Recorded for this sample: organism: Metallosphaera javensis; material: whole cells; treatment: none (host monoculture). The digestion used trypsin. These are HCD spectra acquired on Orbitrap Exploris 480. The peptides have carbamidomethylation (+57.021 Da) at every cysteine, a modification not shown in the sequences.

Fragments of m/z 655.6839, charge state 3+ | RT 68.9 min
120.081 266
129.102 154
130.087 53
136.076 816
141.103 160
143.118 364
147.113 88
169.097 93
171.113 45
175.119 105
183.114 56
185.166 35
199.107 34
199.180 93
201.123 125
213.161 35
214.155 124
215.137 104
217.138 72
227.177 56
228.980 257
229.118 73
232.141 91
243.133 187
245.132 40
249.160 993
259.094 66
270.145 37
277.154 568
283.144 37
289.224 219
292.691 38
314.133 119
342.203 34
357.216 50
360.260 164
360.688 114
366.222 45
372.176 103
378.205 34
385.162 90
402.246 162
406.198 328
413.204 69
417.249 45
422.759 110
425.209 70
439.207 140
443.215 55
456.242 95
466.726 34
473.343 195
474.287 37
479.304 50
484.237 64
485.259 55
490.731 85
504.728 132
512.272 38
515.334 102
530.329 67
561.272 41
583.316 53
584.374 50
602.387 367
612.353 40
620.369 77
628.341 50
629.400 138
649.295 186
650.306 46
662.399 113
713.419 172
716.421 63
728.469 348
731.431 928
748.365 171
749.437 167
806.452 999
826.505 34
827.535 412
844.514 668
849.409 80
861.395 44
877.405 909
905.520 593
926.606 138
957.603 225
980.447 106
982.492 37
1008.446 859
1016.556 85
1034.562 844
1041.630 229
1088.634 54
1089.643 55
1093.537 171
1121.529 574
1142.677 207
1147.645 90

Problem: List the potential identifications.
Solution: FSREEVEMLIEELAK[+14.0157]K - probable

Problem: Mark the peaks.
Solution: y6 at 731.431 | b7 at 877.405 | b8 at 1008.446 | y7 at 844.514 | b9 at 1121.529 | y5 at 602.387 | imm. F at 120.081 | y8 at 957.603 | y2 at 289.224 | y4 at 473.343 | b5 at 649.295 | y6-H2O at 713.419 | a9 at 1093.537 | b6 at 748.365 | y3 at 360.260 | y1-H2O at 129.102 | b7²⁺ at 439.207 | b8²⁺ at 504.728 | y7²⁺ at 422.759 | a8 at 980.447 | IEE internal at 372.176 | y1 at 147.113 | a7 at 849.409 | y9 iso1 at 1089.643 | EELA internal at 443.215 | LIEE internal at 485.259 | y9 at 1088.634 | y1-NH3 at 130.087 | y5-H2O at 584.374 | y8²⁺ at 479.304 | y6-H2O²⁺ at 357.216 | y6²⁺ at 366.222 | b9²⁺ at 561.272 | y5-H2O²⁺ at 292.691 | y7-H2O at 826.505

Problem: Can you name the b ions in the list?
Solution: b5, b6, b7, b8 and b9.

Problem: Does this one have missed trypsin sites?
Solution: Missed sites: 1, after R3.